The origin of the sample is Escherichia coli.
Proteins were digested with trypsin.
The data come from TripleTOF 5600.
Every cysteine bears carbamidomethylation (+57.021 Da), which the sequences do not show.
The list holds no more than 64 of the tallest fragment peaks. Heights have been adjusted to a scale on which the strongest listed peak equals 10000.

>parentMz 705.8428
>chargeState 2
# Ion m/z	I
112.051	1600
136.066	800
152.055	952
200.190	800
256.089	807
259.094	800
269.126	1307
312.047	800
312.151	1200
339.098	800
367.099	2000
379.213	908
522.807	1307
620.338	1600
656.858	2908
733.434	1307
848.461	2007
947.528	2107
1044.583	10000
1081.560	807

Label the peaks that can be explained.
y6 733.434
y7 848.461
y8 947.528
y9 1044.583
b3 367.099
b3-H3PO4 269.126
b10-H3PO4 1081.560
p-H3PO4 2+ 656.858

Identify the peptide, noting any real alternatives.
S[Phospho]AQPVDIQIFGR, 99%